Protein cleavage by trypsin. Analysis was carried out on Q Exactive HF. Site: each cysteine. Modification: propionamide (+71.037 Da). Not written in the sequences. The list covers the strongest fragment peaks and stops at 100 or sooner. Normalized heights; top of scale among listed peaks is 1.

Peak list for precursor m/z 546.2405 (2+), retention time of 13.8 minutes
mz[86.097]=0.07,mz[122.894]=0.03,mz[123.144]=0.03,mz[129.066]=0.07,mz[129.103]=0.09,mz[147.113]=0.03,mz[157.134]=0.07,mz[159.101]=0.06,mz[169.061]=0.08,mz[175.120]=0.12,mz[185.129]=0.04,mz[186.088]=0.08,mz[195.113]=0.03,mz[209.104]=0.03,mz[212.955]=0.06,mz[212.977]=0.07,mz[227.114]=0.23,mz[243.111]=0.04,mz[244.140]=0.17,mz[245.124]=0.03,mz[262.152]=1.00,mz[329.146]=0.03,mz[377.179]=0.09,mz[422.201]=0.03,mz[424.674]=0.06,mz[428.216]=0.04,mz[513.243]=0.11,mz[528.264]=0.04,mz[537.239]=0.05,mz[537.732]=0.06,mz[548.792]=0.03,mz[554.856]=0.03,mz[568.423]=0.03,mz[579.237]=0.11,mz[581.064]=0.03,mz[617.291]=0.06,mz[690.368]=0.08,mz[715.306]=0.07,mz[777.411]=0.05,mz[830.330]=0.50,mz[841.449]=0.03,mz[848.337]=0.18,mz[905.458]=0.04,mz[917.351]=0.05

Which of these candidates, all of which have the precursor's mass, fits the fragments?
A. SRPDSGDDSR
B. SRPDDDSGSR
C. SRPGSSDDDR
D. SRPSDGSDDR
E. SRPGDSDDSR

Option E, SRPGDSDDSR. Number of matched b and y ions: 9 for A, 7 for B, 5 for C, 5 for D and 11 for E.

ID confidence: very strong
Fragment matches: 262.152: y(2), 830.330: b(8), 227.114: b(2)-NH3, 848.337: y(8), 244.140: b(2), 175.120: y(1), 513.243: b(5), 579.237: y(5), 377.179: y(3), 715.306: b(7), 424.674: y(8)^2+, 537.732: prec-NH3^2+, 537.239: prec-H2O^2+, 917.351: b(9), 245.124: y(2)-NH3